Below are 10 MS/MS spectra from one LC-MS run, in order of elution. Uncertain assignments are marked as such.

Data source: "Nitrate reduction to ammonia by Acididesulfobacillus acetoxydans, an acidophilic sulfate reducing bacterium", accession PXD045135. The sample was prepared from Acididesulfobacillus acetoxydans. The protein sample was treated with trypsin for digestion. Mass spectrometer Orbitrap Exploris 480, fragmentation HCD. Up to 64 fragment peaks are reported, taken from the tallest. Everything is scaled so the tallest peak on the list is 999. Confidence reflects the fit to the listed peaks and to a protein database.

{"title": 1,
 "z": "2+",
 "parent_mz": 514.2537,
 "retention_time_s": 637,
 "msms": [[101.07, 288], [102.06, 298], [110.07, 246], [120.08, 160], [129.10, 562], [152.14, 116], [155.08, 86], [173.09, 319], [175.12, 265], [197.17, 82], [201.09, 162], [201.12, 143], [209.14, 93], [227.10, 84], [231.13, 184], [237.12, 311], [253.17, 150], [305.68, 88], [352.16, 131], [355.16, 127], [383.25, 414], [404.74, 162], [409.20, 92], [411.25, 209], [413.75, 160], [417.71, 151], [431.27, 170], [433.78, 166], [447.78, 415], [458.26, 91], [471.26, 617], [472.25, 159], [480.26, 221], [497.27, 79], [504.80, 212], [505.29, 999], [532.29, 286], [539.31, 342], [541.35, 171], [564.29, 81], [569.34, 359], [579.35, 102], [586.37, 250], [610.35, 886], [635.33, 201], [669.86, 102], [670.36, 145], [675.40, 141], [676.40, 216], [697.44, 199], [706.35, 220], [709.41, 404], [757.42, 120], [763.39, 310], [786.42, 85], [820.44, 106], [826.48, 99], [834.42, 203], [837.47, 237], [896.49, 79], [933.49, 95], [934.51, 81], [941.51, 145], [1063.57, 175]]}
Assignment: TYQANQFR
ID confidence: good, 90%
Mods: none | Chemical formula: C45H66N14O14 | Monoisotopic mass: 1026.4883 Da | Precursor error: +4.4 ppm | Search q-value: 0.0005
Assignments: y1 at 175.12 | y4 at 564.29 | y5 at 635.33 | y6 at 763.39 | a2 at 237.12 | Imm-Q at 101.07 | Imm-F at 120.08
Probably mixed in: KHVDPEQVAQHVR, 3+, precursor 514.95. Ions: b4 at 480.26 | y4 at 539.31 | y5 at 610.35 | b6 at 706.35 | y6 at 709.41 | y7 at 837.47 | y9 at 1063.57

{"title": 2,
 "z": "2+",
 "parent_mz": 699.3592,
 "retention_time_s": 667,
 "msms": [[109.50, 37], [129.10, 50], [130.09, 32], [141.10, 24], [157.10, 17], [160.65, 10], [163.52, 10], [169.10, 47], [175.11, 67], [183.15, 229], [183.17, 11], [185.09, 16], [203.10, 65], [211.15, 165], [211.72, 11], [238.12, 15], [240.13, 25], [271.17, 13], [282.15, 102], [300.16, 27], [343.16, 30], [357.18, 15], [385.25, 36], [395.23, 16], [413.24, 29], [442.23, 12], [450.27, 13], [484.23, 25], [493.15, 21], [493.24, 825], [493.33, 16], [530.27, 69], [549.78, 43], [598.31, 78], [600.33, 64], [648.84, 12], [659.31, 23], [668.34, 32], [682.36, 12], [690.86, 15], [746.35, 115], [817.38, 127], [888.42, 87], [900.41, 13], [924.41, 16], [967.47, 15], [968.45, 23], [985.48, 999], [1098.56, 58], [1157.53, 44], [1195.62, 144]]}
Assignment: TTPLPAASEGGSGPR
ID confidence: firm, 99%
Mods: none | Chemical formula: C58H96N18O22 | Monoisotopic mass: 1396.6947 Da | Precursor error: +6.6 ppm | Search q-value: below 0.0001
Assignments: y6 at 530.27 | y7 at 659.31 | y8 at 746.35 | y9 at 817.38 | y10 at 888.42 | y11 at 985.48 | y11^2 at 493.24 | y12 at 1098.56 | y12^2 at 549.78 | y13 at 1195.62 | y13^2 at 598.31 | y14^2 at 648.84 | b2 at 203.10 | b3 at 300.16 | b4 at 413.24 | y11-18 at 967.47 | y11-17 at 968.45 | y11-18^2 at 484.23 | b2-18 at 185.09 | b3-18 at 282.15 | b4-18 at 395.23 | a2 at 175.11 | a4 at 385.25 | PA-28 internal at 141.10 | PA internal at 169.10 | PL-28 internal at 183.15 | PL internal at 211.15 | PAA internal at 240.13

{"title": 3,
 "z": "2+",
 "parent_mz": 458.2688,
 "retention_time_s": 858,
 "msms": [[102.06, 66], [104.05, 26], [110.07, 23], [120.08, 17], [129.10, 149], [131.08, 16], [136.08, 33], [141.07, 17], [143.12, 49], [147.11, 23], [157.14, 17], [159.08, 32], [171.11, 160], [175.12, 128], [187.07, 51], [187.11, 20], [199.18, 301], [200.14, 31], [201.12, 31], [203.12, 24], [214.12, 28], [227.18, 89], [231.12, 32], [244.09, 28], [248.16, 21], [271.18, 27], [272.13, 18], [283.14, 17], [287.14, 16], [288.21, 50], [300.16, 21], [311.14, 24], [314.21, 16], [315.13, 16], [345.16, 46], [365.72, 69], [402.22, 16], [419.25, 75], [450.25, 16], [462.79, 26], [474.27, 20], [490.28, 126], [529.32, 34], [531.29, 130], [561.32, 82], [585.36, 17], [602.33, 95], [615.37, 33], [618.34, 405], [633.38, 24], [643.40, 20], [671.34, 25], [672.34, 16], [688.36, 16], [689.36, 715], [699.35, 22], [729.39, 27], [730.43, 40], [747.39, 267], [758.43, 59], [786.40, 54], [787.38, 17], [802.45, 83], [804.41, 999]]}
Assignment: LLSAGGIER
ID confidence: good, 90%
Not ruled out: ILSALNER (speculative, 10%)
Different peptides fit this precursor.
Mods: none | Chemical formula: C39H70N12O13 | Monoisotopic mass: 914.5185 Da | Precursor error: +4.9 ppm | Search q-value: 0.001
Assignments, taking the likeliest candidate: y1 at 175.12 | y4 at 474.27 | y5 at 531.29 | y6 at 602.33 | y7 at 689.36 | y8 at 802.45 | b2 at 227.18 | b3 at 314.21 | y2-17 at 287.14 | y7-18 at 671.34 | y7-17 at 672.34 | a2 at 199.18 | Imm-E at 102.06
Probably mixed in: IGEGAAMIR, 2+, precursor 459.25. Ions: b2 at 171.11 | b3 at 300.16 | y3 at 419.25 | y4 at 490.28 | y5 at 561.32 | y6 at 618.34 | y7 at 747.39 | y8 at 804.41

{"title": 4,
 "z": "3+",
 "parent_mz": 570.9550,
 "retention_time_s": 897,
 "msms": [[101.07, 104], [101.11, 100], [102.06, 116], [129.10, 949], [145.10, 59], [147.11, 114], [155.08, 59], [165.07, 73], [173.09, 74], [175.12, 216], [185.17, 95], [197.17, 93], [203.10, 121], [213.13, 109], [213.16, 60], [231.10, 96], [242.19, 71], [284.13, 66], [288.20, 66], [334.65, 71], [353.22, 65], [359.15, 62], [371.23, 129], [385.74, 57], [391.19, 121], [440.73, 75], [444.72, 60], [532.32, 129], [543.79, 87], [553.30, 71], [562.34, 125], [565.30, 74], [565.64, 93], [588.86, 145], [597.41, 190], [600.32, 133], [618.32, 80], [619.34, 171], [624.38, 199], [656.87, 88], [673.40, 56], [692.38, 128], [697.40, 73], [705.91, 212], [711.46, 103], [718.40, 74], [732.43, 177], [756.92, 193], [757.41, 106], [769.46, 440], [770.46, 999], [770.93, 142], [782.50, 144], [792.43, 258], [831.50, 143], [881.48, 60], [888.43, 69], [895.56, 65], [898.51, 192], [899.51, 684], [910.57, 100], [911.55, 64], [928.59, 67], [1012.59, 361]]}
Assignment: M[+15.9949]QTVMGSEVLDQKTK
ID confidence: fair, 70%
Not ruled out: MQTVM[+15.9949]GSEVLDQKTK (speculative, 20%)
The fragments leave the site open.
Assignments, taking the likeliest candidate: y1 at 147.11 | y5 at 619.34 | y6 at 732.43 | y7 at 831.50 | y11^2 at 618.32 | y1-18 at 129.10 | Imm-Q at 101.07 | Imm-K at 101.11 | Imm-E at 102.06

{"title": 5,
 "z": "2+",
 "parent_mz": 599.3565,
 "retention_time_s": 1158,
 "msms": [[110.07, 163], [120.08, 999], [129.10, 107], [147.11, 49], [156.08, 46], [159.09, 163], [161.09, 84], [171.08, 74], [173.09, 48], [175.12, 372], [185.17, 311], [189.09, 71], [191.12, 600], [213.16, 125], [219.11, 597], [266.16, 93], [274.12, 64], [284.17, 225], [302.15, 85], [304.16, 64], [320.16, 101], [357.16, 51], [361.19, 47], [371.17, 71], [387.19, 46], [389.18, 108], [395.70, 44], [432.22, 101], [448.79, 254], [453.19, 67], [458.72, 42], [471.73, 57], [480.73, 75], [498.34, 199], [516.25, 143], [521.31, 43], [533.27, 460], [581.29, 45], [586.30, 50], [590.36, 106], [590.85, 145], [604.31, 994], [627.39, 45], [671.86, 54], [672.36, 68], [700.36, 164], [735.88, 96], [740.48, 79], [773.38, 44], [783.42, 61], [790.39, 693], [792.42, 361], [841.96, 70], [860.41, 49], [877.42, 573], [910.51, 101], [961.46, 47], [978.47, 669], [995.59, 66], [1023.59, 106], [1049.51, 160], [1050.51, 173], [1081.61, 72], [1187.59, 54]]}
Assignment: VSDRLEPLLR
ID confidence: good, 90%
Mods: none | Chemical formula: C52H92N16O16 | Monoisotopic mass: 1196.6877 Da | Precursor error: +8.9 ppm | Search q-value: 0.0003
Assignments: y1 at 175.12 | y4 at 498.34 | y5 at 627.39 | y6 at 740.48 | y7^2 at 448.79 | b6 at 700.36 | b8 at 910.51 | b9 at 1023.59 | y9-17 at 1081.61 | a9 at 995.59 | prec-17^2 at 590.85
Probably mixed in: FATSWATQER, 2+, precursor 598.79. Ions: b2 at 219.11 | y2 at 304.16 | b3 at 320.16 | y3 at 432.22 | y4 at 533.27 | y5 at 604.31 | y6 at 790.39 | y7 at 877.42 | y8 at 978.47 | y9 at 1049.51

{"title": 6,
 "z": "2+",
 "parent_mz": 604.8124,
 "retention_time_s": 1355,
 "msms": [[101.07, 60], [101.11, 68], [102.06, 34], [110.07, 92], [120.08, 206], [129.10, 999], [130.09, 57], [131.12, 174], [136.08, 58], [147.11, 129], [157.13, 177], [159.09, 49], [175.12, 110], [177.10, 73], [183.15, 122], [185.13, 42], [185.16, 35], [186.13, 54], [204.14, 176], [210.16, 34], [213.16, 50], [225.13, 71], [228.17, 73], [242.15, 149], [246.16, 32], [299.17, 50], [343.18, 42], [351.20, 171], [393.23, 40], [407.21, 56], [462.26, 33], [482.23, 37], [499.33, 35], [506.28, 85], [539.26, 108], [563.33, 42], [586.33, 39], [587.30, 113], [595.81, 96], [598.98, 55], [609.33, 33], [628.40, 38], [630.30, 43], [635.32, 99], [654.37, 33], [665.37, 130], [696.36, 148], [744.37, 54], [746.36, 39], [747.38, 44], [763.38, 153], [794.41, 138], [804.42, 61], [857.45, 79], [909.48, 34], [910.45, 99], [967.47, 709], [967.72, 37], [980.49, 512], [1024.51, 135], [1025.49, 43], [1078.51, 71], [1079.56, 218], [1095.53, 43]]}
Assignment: LQGFQEVTMR
ID confidence: firm, 99%
Mods: none | Chemical formula: C52H85N15O16S | Monoisotopic mass: 1207.6019 Da | Precursor error: +6.9 ppm | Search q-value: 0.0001
Assignments: y1 at 175.12 | y3 at 407.21 | y4 at 506.28 | y5 at 635.32 | y6 at 763.38 | y7 at 910.45 | y8 at 967.47 | y9 at 1095.53 | b2 at 242.15 | b3 at 299.17 | y6-17 at 746.36 | y9-17 at 1078.51 | y9-18^2 at 539.26 | b2-17 at 225.13 | Imm-Q at 101.07 | Imm-E at 102.06 | Imm-F at 120.08
Probably mixed in: KVWESNIFGK, 2+, precursor 604.33. Ions: y1 at 147.11 | y2 at 204.14 | b2 at 228.17 | y3 at 351.20 | y6 at 665.37 | b6 at 744.37 | y7 at 794.41 | b7 at 857.45 | y8 at 980.49 | y9 at 1079.56

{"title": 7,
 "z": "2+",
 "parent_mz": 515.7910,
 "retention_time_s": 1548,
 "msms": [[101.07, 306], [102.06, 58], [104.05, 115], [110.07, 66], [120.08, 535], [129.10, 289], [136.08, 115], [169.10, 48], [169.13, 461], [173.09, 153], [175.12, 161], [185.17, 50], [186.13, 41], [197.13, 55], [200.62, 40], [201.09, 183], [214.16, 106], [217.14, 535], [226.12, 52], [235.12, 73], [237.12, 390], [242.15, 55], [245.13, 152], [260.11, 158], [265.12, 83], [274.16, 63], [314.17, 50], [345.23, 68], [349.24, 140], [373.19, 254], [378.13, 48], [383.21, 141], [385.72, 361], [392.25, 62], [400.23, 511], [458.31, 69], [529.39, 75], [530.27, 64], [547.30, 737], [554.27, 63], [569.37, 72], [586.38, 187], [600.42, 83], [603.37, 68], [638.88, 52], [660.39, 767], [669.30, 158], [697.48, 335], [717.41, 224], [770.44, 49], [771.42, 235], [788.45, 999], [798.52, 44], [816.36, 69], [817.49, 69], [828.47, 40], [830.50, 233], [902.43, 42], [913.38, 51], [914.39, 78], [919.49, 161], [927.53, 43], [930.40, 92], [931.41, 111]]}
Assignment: AELMQIGLR
ID confidence: good, 90%
Mods: none | Chemical formula: C44H79N13O13S | Monoisotopic mass: 1029.5641 Da | Precursor error: +3.2 ppm | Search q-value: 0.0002
Assignments: y1 at 175.12 | y3 at 345.23 | y4 at 458.31 | y5 at 586.38 | y6 at 717.41 | y7 at 830.50 | b2 at 201.09 | b3 at 314.17 | a2 at 173.09 | Imm-Q at 101.07 | Imm-E at 102.06 | Imm-M at 104.05
Probably mixed in: TYAIAPHIPAGVATPAILRK, 4+, precursor 515.81. Ions: b2 at 265.12 | y4 at 529.39 | y5 at 600.42 | y6 at 697.48 | y7 at 798.52

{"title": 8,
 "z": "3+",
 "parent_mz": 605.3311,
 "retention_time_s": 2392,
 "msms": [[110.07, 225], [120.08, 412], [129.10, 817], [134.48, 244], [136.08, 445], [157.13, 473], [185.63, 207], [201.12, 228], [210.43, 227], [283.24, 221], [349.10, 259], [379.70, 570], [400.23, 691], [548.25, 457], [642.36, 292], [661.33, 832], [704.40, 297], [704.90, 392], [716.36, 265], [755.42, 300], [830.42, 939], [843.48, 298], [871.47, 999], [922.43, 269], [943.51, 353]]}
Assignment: ERFDIPIIGMIEPGAR
ID confidence: good, 90%
Mods: none | Chemical formula: C81H132N22O23S | Monoisotopic mass: 1812.9556 Da | Precursor error: +8.7 ppm | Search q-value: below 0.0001
Assignments: y4 at 400.23 | y6 at 642.36 | y8 at 830.42 | y9 at 943.51 | b4 at 548.25 | b5 at 661.33 | b6^2 at 379.70 | b7 at 871.47 | a7 at 843.48 | Imm-F at 120.08

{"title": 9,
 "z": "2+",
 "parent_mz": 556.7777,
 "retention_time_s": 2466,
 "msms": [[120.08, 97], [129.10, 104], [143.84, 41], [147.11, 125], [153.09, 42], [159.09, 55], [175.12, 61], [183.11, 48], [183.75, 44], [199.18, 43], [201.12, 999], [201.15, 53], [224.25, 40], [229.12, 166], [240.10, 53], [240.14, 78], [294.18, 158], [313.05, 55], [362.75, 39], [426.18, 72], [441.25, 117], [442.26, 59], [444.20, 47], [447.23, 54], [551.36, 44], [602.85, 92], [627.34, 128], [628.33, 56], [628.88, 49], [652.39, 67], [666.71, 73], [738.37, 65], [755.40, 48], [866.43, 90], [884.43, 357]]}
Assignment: DLEQWFFK
ID confidence: firm, 99%
Mods: none | Chemical formula: C55H73N11O14 | Monoisotopic mass: 1111.5338 Da | Precursor error: +6.3 ppm | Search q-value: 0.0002
Assignments: y1 at 147.11 | y2 at 294.18 | y3 at 441.25 | y4 at 627.34 | y5 at 755.40 | y6 at 884.43 | b2 at 229.12 | y1-18 at 129.10 | y5-17 at 738.37 | y6-18 at 866.43 | a2 at 201.12 | Imm-F at 120.08 | Imm-W at 159.09

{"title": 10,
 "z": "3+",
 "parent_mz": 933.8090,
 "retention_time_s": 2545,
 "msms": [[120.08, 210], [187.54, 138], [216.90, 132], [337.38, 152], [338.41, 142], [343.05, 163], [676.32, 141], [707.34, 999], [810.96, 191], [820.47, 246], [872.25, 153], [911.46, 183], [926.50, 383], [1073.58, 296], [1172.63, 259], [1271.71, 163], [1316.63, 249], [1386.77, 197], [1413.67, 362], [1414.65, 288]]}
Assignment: ALADRAGISAFVVDPPSVDELEDWAR
ID confidence: good, 90%
Mods: none | Chemical formula: C124H191N33O41 | Monoisotopic mass: 2798.3875 Da | Precursor error: +6.3 ppm | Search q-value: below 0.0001
Assignments: y5 at 676.32 | y11 at 1316.63 | y12 at 1413.67 | y12^2 at 707.34 | b10 at 926.50 | b11 at 1073.58 | b12 at 1172.63 | b13 at 1271.71 | Imm-F at 120.08